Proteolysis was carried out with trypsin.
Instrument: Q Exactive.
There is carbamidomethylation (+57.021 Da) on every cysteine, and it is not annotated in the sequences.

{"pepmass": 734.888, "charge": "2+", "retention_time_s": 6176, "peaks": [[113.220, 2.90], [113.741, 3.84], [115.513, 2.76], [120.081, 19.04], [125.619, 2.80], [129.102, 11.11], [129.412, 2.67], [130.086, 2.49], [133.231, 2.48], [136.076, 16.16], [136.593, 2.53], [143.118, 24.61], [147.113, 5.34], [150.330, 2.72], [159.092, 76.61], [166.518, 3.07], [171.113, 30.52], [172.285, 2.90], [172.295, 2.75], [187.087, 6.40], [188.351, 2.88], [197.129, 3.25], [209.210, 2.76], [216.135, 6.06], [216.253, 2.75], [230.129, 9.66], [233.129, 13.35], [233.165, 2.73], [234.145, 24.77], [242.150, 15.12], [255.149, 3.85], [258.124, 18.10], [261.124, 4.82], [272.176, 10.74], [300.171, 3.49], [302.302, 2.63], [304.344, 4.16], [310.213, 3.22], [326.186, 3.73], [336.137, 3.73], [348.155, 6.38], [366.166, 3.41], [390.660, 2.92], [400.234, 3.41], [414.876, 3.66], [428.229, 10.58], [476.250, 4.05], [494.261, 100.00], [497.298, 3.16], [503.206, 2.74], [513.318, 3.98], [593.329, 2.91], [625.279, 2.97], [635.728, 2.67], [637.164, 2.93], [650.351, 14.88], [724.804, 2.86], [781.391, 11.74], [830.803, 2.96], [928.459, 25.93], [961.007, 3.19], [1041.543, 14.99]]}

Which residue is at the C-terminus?
K, lysine.

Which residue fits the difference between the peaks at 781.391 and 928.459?
Measured gap 147.068 versus residue mass 147.068: a match to phenylalanine (F).

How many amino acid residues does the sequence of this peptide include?
13 residues in total.

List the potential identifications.
GLAWLFMGVPYSK
Match confidence: 99%
Next best: none in contention

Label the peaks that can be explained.
Imm-F: 120.081
y1-H2O: 129.102
y1-NH3: 130.086
Imm-Y: 136.076
a2: 143.118
y1: 147.113
Imm-W: 159.092
b2: 171.113
internal VP: 197.129
y2-H2O: 216.135
internal AW-CO: 230.129
internal PY-CO: 233.129
y2: 234.145
b3: 242.150
internal AW: 258.124
internal PY: 261.124
internal WL-CO: 272.176
internal WL: 300.171
internal FMG: 336.137
internal PYS: 348.155
a4: 400.234
b4: 428.229
y4-H2O: 476.250
y4: 494.261
y5: 593.329
y6: 650.351
y7: 781.391
y8: 928.459
y9: 1041.543